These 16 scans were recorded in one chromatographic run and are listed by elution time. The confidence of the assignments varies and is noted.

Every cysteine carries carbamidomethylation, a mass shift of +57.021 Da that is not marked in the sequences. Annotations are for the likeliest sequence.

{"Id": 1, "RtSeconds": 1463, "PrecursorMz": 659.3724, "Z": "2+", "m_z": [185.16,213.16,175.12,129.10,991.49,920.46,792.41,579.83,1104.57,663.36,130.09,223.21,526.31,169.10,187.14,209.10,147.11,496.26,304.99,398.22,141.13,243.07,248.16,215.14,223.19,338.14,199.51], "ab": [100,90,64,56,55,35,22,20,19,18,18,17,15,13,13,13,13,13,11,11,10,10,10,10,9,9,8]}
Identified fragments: 175.12 y1 +R; 526.31 y4 +HTL; 663.36 y5 +H; 792.41 y6 +E; 920.46 y7 +Q; 991.49 y8 +A; 496.26 y8 2+; 1104.57 y9 +L; 213.16 b2 +VL; 185.16 a2; 187.14 int(TL-CO); 215.14 int(TL)
Best hit: VLLAQEHHTLR isolated at M+1 (very strong, 99%)
Order taken from the database: V1-L2, H8-L10

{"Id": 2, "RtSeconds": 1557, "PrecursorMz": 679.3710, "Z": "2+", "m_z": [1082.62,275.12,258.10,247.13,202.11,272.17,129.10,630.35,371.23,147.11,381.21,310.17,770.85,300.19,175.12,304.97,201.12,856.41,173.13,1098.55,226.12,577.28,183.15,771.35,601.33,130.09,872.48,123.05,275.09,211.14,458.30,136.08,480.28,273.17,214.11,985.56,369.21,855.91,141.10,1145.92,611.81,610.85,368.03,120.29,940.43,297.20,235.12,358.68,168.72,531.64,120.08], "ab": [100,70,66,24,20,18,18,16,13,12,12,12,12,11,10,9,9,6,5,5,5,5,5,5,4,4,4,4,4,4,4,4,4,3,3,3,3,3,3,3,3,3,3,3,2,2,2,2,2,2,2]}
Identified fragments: 175.12 y1 +R; 630.35 y6; 872.48 y8 +LE; 985.56 y9 +I; 1082.62 y10 +P; 275.12 b2 +HH; 601.33 y11-H2O 2+; 247.13 a2; 173.13 int(VT-CO); 183.15 int(PI-CO); 201.12 int(VT); 211.14 int(PI); 235.12 int(HP); 369.21 int(PVTA)
Best hit: HHPILEPVTASR isolated at M+1 (strong, 85%); or another sequence or form (very weak, 15%)
Order taken from the database: L5-E6, P7-S11

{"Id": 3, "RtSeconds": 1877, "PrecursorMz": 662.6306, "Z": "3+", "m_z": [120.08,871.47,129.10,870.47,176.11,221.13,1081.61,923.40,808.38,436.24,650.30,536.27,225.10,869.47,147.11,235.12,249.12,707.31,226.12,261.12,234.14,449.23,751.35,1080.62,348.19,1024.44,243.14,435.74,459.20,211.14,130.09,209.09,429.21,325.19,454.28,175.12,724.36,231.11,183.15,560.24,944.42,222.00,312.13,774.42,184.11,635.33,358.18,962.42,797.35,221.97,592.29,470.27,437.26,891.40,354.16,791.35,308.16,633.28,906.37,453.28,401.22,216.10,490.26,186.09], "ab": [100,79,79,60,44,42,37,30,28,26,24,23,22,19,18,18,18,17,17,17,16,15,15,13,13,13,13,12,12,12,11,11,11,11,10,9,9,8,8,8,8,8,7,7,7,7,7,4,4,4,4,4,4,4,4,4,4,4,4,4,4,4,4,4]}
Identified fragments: 147.11 y1 +K; 234.14 y2 +S; 348.19 y3 +N; 449.23 y4 +T; 536.27 y5 +S; 650.30 y6 +N; 751.35 y7 +T; 808.38 y8 +G; 923.40 y9 +N(deam); 1024.44 y10 +T; 249.12 b2 +FT; 707.31 b6; 354.16 b6 2+; 891.40 b8 +PS; 962.42 b9 +A; 129.10 y1-H2O; 130.09 y1-NH3; 633.28 y6-NH3; 791.35 y8-NH3; 906.37 y9-NH3; 231.11 b2-H2O; 944.42 b9-H2O; 221.13 a2; 459.20 int(FSHS); 120.08 Imm-F
Best hit: FTFSHSPSATN(deam)GTNSTNSK (very strong, 99%)
Order taken from the database: F1-T2, F3-S6, P7-S8

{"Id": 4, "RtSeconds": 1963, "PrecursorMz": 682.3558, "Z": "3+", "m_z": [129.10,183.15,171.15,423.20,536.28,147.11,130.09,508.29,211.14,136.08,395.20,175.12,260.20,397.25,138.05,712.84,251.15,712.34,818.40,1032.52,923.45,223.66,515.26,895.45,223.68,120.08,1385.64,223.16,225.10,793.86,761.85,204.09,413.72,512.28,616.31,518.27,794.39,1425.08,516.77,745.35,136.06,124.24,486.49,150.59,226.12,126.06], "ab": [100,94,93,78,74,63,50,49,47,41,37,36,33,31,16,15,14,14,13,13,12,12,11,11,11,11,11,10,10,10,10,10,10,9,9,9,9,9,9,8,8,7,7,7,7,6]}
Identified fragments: 147.11 y1 +K; 260.20 y2 +I; 794.39 y6; 895.45 y7 +T; 1032.52 y8 +H; 1385.64 y11 +ESH; 761.85 y12 2+ +H; 818.40 y13 2+ +L; 923.45 y15 2+ +PI; 129.10 y1-H2O; 130.09 y1-NH3; 171.15 a2; 136.08 Imm-Y
Best hit: VVPILHESHHTQNEYIK isolated at M+1 (very strong, 99%)
Order taken from the database: P3-I4, E7-H9, Q12-Y15

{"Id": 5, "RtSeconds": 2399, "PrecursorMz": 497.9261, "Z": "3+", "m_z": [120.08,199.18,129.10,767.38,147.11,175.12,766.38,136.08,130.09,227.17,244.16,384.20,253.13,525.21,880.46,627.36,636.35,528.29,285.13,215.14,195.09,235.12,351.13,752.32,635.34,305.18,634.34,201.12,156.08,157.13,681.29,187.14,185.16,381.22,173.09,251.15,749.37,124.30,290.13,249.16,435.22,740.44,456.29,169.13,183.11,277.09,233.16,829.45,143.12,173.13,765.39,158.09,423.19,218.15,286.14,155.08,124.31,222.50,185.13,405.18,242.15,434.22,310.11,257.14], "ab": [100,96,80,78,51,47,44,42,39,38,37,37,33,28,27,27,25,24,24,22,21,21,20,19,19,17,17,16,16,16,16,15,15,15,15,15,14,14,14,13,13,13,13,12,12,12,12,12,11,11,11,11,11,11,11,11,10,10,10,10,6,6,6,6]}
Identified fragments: 147.11 y1 +K; 244.16 y2 +P; 381.22 y3 +H; 528.29 y4 +F; 627.36 y5 +V; 740.44 y6 +I; 195.09 b2 +GH; 310.11 b3 +N(deam); 525.21 b5 +TN; 681.29 b7 +VG; 752.32 b8 +A; 129.10 y1-H2O; 130.09 y1-NH3; 242.15 int(GAI); 384.20 int(VFH); 120.08 Imm-F
Best hit: GHN(deam)TNVGAIVFHPK (moderate, 75%); or GHNTN(deam)VGAIVFHPK (very weak, 25%)
The site of the modification is ambiguous.

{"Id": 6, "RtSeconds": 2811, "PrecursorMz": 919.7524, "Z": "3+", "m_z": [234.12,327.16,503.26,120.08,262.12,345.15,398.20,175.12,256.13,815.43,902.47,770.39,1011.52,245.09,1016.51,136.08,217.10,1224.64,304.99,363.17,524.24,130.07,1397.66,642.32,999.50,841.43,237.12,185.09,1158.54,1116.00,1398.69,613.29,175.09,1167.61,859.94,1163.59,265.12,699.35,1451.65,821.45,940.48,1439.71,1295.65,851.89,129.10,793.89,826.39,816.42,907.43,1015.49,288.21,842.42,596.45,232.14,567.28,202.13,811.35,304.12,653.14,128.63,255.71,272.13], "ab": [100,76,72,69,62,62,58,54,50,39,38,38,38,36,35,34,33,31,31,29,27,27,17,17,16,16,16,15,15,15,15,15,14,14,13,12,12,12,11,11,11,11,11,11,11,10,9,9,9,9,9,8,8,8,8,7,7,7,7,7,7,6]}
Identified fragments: 175.12 y1 +R; 232.14 y2 +G; 503.26 y5 +PSS; 815.43 y8 +PSK; 902.47 y9 +S; 1016.51 y10 +N; 1163.59 y11 +F; 1397.66 y13 +PH; 699.35 y13 2+; 907.43 y17 2+; 1116.00 y21 2+; 262.12 b2 +NF; 363.17 b3 +T; 245.09 b2-NH3; 345.15 b3-H2O; 234.12 a2; 185.09 int(SP); 237.12 int(TY-CO); 265.12 int(TY); 120.08 Imm-F; 136.08 Imm-Y
Best hit: NFTYSDTNLDTSPHFNSPSKPSSGR isolated at M+1 (very strong, 99%)
Order taken from the database: N1-F2, S5-N8, L9-S12, P13-H14, P18-K20, P21-S23

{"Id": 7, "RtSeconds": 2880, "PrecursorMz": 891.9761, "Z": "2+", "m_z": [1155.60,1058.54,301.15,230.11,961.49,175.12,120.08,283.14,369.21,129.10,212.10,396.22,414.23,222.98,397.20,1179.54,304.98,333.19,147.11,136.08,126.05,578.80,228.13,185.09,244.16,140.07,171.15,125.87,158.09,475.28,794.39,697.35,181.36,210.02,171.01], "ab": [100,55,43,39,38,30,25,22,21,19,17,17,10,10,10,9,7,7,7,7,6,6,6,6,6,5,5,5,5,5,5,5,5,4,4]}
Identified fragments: 147.11 y1 +K; 475.28 y4 +INT; 961.49 y8; 1058.54 y9 +P; 1155.60 y10 +P; 230.11 b2 +QT; 301.15 b3 +A; 414.23 b4 +I; 129.10 y1-H2O; 212.10 b2-H2O; 283.14 b3-H2O; 396.22 b4-H2O; 397.20 b4-NH3; 228.13 int(IN); 697.35 int(PPPEYI); 136.08 Imm-Y
Best hit: QTAIVNPPPPEYINTK isolated at M+1 (very strong, 99%)
Order taken from the database: Q1-T2, V5-N6, P9-Y12, I13-T15

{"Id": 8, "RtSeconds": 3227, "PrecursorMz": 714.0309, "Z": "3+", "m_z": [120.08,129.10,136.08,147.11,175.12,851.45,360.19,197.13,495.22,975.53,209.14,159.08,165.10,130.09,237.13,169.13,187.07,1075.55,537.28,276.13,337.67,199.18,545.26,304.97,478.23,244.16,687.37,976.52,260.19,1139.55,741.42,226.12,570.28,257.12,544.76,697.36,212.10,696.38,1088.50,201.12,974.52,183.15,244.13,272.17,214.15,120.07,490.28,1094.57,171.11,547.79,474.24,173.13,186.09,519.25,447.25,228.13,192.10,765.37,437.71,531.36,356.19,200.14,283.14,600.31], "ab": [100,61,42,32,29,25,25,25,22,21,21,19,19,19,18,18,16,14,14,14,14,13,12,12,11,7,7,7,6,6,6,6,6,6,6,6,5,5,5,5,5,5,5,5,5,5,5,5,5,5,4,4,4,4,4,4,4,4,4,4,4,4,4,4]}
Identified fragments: 147.11 y1 +K; 260.19 y2 +L; 237.13 b2 +HV; 537.28 b5 +ATQ; 337.67 b6 2+ +H; 437.71 b8 2+ +AE; 495.22 b9 2+ +D; 1088.50 b10 +V; 544.76 b10 2+; 129.10 y1-H2O; 130.09 y1-NH3; 209.14 a2; 519.25 int(VYQQ); 136.08 Imm-Y; 545.26 b10 2+ isotope
Best hit: HVATQHAEDVYQQTASLLK isolated at M+1 (very strong, 99%)
Order taken from the database: H1-V2, A3-Q5, A7-E8, Y11-L17

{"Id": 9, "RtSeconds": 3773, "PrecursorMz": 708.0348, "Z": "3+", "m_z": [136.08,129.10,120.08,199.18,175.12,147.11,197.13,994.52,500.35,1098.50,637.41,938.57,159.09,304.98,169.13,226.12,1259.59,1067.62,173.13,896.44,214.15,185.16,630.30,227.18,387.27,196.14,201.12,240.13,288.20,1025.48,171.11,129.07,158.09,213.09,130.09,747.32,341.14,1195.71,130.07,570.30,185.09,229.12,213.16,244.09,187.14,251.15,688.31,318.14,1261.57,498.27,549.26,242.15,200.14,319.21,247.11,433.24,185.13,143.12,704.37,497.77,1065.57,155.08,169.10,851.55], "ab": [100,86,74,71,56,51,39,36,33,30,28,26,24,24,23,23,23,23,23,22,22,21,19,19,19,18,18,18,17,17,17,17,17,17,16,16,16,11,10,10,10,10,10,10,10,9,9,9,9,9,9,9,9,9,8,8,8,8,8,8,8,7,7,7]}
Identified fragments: 147.11 y1 +K; 433.24 y4 +AQS; 570.30 y5 +H; 994.52 y9; 497.77 y9 2+; 1065.57 y10 +A; 213.09 b2 +DP; 341.14 b3 +Q; 747.32 b7; 129.10 y1-H2O; 130.09 y1-NH3; 185.09 a2; 120.08 Imm-F; 498.27 y9 2+ isotope
Best hit: DPQFSATPVLAPDVIHAQSK isolated at M+1 (strong, 90%)
Order taken from the database: D1-P2, F4-T7, P8-L10, P12-I15, A17-S19

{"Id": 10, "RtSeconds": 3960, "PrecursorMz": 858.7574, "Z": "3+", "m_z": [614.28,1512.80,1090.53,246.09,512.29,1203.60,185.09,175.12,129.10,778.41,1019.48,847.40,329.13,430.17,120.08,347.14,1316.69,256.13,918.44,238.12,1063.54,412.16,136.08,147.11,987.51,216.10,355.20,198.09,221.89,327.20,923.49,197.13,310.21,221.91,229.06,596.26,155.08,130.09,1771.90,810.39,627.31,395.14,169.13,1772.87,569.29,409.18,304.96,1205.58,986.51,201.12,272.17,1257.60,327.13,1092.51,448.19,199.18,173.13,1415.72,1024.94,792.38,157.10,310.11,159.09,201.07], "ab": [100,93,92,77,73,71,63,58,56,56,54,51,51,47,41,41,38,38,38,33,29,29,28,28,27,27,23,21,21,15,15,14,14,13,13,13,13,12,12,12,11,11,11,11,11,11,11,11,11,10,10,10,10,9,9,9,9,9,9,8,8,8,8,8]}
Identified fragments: 175.12 y1 +R; 512.29 y4 +HTV; 627.31 y5 +D; 847.40 y7 +GY; 918.44 y8 +A; 1019.48 y9 +T; 1090.53 y10 +A; 1203.60 y11 +L; 1316.69 y12 +I; 1512.80 y14 +PV; 1771.90 y17 +GSD; 986.51 y19 2+ +TV; 1063.54 y21 2+ +PG; 246.09 b2 +MN; 347.14 b3 +T; 448.19 b4 +T; 229.06 b2-NH3; 329.13 b3-H2O; 430.17 b4-H2O; 129.10 int(VG-CO); 155.08 int(PG); 157.10 int(VG); 169.13 int(PV-CO); 173.13 int(TV-CO); 197.13 int(PV); 198.09 int(NT-H2O); 201.12 int(TV); 216.10 int(NT); 238.12 int(TPG-H2O); 256.13 int(TPG); 310.21 int(PVI); 355.20 int(PGTV); 136.08 Imm-Y
Best hit: MNTTPGTVGSDPVILATAGYDHTVR isolated at M+1 (very strong, 99%)
Order taken from the database: M1-N2, P5-G6, T7-V8, G9-D11, P12-V13, G19-Y20, H22-V24

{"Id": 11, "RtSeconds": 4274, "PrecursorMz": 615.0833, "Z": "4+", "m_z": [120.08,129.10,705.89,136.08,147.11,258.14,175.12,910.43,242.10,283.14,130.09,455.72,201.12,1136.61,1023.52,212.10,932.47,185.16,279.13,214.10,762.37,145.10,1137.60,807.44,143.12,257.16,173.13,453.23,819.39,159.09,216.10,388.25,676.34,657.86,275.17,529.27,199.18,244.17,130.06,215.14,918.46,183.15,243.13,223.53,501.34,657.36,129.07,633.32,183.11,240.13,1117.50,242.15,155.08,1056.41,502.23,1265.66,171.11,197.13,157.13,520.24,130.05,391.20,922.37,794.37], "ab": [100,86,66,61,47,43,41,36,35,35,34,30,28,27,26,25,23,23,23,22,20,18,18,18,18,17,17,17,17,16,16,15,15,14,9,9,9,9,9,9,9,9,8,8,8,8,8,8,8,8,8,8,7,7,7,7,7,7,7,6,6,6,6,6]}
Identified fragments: 147.11 y1 +K; 275.17 y2 +Q; 388.25 y3 +L; 501.34 y4 +I; 657.36 y11 2+; 705.89 y12 2+ +P; 391.20 b3 +FDK; 520.24 b4 +E; 633.32 b5 +I; 762.37 b6 +E; 932.47 b8 +IG; 129.10 y1-H2O; 130.09 y1-NH3; 257.16 y2-H2O; 258.14 y2-NH3; 502.23 b4-H2O; 283.14 int(PNA); 120.08 Imm-F
Best hit: FDKEIEIGIPNAQDRLDILQK isolated at M+2 (very strong, 98%)
Order taken from the database: F1-K3, I7-G8, N11-D17

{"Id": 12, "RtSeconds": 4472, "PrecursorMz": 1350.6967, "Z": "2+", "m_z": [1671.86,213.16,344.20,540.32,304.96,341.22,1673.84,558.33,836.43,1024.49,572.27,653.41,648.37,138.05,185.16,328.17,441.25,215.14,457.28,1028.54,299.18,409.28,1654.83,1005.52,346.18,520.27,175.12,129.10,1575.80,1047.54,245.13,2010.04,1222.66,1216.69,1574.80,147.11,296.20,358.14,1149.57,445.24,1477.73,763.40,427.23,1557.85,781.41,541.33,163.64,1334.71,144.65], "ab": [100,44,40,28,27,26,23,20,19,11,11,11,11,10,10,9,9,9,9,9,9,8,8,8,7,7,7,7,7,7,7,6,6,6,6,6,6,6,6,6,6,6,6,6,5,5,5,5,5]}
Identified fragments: 147.11 y1 +K; 520.27 y4 +EML; 648.37 y5 +K; 763.40 y6 +D; 1047.54 y9 +GVQ; 1574.80 y14; 1671.86 y15 +P; 836.43 y15 2+; 213.16 b2 +VL; 344.20 b3 +M; 457.28 b4 +L; 558.33 b5 +T; 1028.54 b9; 1222.66 b11 +PP; 129.10 y1-H2O; 1654.83 y15-NH3; 540.32 b5-H2O; 653.41 b6-H2O; 185.16 a2; 215.14 int(LT); 245.13 int(LM); 328.17 int(MLT-H2O); 346.18 int(MLT); 358.14 int(QND); 1575.80 y14 isotope
Best hit: VLMLTLQNDPPSLETGVQDKEMLK isolated at M+1 (very strong, 99%)
Order taken from the database: V1-L2, L6-D9, S12-T15, G16-Q18, E21-L23

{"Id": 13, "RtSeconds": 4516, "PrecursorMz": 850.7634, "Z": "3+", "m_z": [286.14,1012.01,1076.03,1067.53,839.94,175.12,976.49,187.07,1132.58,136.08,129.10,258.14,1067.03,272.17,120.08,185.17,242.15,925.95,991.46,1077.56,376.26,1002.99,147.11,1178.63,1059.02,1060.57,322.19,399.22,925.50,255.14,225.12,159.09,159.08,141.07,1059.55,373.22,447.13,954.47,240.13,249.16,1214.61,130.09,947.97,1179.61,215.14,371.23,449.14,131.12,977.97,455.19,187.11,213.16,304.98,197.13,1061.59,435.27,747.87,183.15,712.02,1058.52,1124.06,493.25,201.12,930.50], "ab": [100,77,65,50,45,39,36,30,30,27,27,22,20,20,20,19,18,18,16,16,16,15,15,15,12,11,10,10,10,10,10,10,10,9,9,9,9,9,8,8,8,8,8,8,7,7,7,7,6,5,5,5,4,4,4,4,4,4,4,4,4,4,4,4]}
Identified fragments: 175.12 y1 +R; 272.17 y2 +P; 925.50 y8; 947.97 y16 2+; 1012.01 y17 2+ +K; 1060.57 y18 2+ +P; 1132.58 y20 2+ +GS; 286.14 b3 +TSP; 255.14 y2-NH3; 1124.06 y20-NH3 2+; 493.25 b10-NH3 2+; 258.14 a3; 120.08 Imm-F; 136.08 Imm-Y
Best hit: TSPGSPKTVFPFSYQESPPRSPR isolated at M+1 (weak, 45%); or another sequence or form (weak, 55%)

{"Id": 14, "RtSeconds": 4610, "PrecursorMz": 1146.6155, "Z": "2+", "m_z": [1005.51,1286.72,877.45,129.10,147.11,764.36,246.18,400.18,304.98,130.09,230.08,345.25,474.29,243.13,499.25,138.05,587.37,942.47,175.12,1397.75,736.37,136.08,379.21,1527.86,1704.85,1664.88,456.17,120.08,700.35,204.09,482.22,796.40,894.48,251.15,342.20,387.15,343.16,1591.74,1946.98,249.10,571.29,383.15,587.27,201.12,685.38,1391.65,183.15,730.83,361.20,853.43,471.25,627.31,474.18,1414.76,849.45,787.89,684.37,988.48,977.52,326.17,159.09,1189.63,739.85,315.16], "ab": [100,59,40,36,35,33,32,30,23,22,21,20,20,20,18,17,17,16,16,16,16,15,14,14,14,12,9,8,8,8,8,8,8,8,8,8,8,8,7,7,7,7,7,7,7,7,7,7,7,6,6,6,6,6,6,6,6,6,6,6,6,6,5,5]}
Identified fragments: 147.11 y1 +K; 246.18 y2 +V; 345.25 y3 +V; 474.29 y4 +E; 587.37 y5 +L; 1286.72 y12; 1414.76 y13 +Q; 1527.86 y14 +L; 230.08 b2 +DN; 343.16 b3 +L; 400.18 b4 +G; 499.25 b5 +V; 627.31 b6 +Q; 764.36 b7 +H; 877.45 b8 +L; 1005.51 b9 +Q; 1391.65 b13; 739.85 b14 2+ +S; 1704.85 b16 +LL; 1946.98 b18 +LE; 129.10 y1-H2O; 130.09 y1-NH3; 1397.75 y13-NH3; 383.15 b4-NH3; 482.22 b5-NH3; 988.48 b9-NH3; 730.83 b14-H2O 2+; 315.16 a3; 471.25 a5; 736.37 a7; 849.45 a8; 201.12 int(SL); 243.13 int(LE); 251.15 int(HL); 342.20 int(LEV); 379.21 int(QHL); 387.15 int(PSSD); 474.18 int(PSSDS)
Best hit: DNLGVQHLQPSSDSLLLEVVK isolated at M+1 (very strong, 99%)
Order taken from the database: D1-N2, P10-D13

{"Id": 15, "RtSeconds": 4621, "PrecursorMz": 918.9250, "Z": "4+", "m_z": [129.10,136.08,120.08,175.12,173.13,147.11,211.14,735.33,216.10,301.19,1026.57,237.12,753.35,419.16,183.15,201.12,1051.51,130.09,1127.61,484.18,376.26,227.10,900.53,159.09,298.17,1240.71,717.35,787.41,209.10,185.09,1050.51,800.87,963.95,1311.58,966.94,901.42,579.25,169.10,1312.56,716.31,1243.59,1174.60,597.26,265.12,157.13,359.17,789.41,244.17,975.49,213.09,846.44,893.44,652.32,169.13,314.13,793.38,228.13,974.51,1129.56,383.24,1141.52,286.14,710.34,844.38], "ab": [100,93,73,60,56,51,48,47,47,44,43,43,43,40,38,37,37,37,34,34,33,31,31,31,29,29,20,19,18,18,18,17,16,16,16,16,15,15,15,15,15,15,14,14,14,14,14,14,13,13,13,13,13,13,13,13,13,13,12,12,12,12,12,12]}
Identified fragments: 147.11 y1 +K; 383.24 y3 +HV; 846.44 y7; 975.49 y8 +E; 1311.58 y23 2+; 209.10 b2 +HA; 753.35 b8; 1050.51 b11 +PLS; 129.10 y1-H2O; 130.09 y1-NH3; 966.94 y16-H2O 2+; 735.33 b8-H2O; 1129.56 b12-H2O; 286.14 int(PTS); 298.17 int(PLS); 314.13 int(SPE); 120.08 Imm-F; 136.08 Imm-Y
Best hit: HAPTSASTPLSPESISSAASHYEDCLENTTFHVK isolated at M+1 (weak, 60%); or another sequence or form (weak, 40%)

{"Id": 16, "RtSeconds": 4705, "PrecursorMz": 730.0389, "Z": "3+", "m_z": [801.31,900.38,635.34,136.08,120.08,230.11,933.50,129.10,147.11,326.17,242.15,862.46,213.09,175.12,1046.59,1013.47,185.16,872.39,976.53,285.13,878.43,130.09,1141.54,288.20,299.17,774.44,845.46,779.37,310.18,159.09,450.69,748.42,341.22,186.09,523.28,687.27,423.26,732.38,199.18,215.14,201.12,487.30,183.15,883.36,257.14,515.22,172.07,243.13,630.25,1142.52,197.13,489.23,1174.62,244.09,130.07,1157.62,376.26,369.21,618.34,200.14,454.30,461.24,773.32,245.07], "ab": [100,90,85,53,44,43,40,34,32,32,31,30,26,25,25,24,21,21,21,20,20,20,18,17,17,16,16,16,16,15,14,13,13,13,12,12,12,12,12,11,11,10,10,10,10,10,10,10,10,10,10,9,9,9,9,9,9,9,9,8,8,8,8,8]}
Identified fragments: 147.11 y1 +K; 310.18 y2 +Y; 423.26 y3 +L; 635.34 y5 +PD; 748.42 y6 +L; 862.46 y7 +N; 933.50 y8 +A; 1046.59 y9 +L; 285.13 b2 +HF; 515.22 b4 +TE; 630.25 b5 +D; 687.27 b6 +G; 801.31 b7 +N; 900.38 b8 +V; 450.69 b8 2+; 1013.47 b9 +L; 1141.54 b10 +Q; 129.10 y1-H2O; 130.09 y1-NH3; 1157.62 y10-NH3; 883.36 b8-NH3; 257.14 a2; 773.32 a7; 872.39 a8; 172.07 int(GN); 186.09 int(AN); 213.09 int(PD); 242.15 int(LQ); 245.07 int(ED); 299.17 int(LAN); 326.17 int(LPD); 341.22 int(VLQ); 454.30 int(VLQL); 120.08 Imm-F; 136.08 Imm-Y
Best hit: HFTEDGNVLQLANLPDLYK isolated at M+1 (very strong, 99%)
Order taken from the database: H1-F2, T3-E4, P15-D16

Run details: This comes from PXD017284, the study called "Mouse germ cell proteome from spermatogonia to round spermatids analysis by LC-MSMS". Sample organism: Mus musculus. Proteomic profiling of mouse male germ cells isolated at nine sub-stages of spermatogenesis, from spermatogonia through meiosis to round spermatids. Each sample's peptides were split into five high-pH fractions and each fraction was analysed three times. Recorded for this sample: material: male germ cells; fraction: fraction 3. The peptides result from digestion with trypsin. MS instrument: Q Exactive HF | fragmentation: HCD.